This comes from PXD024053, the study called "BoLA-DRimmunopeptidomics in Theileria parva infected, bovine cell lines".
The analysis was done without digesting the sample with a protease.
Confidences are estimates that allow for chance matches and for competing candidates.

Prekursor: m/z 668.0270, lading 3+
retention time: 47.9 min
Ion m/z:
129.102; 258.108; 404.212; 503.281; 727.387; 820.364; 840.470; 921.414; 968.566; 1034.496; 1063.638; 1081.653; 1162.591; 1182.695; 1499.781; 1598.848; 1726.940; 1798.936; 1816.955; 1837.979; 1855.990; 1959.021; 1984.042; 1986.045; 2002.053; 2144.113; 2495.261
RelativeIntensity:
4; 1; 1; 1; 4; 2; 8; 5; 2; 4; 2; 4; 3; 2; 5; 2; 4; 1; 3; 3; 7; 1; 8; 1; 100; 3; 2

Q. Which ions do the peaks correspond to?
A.
404.212 y3 +KEQ
503.281 y4 +V
820.364 y7 +SDD
921.414 y8 +T
1034.496 y9 +L
1162.591 y10 +K
727.387 b6
840.470 b7 +L
968.566 b8 +K
1081.653 b9 +L
1182.695 b10 +T
1499.781 b13 +SDD
1598.848 b14 +V
1726.940 b15 +K
1855.990 b16 +E
258.108 y2-H2O
1063.638 b9-H2O
1837.979 b16-H2O
2002.053 p

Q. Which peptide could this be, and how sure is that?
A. RSVPTWLKLTSDDVKEQ (99%)